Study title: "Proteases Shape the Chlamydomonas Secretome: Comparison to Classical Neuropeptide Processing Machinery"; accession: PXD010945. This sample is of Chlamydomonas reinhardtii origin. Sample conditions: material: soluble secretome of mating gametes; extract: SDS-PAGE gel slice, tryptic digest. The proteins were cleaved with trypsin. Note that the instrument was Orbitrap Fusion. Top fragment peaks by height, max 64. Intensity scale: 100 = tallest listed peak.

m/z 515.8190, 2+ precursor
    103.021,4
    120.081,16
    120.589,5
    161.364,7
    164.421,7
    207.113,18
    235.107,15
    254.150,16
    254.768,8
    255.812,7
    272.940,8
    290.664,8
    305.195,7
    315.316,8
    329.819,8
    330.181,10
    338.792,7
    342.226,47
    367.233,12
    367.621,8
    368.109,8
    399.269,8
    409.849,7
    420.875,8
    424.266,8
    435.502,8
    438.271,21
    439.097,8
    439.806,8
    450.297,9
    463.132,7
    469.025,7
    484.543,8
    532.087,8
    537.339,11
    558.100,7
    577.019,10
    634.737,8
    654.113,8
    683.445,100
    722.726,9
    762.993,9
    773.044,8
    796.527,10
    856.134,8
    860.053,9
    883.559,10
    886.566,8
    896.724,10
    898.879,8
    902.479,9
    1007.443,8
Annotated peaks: 683.445 -> y(7)+, 342.226 -> y(7)++, 796.527 -> y(8)+, 883.559 -> y(9)+, 235.107 -> b(2)+, 330.181 -> b(3)-H2O+, 207.113 -> a(2)+, 254.150 -> int PGV, 367.233 -> int LPGV, 438.271 -> int PGVLA, 537.339 -> int PGVLAV, 120.081 -> F immonium
Best candidate: FSLPGVLAVK (confidence 0.90)
Elemental formula: C50H83N11O12
Error: +1.1 ppm
Matched intensity: 48%
Bond coverage: 3 of 9
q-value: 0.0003
Precursor neutral mass: 1029.623 Da
Residues whose order the peaks leave open: P4-K10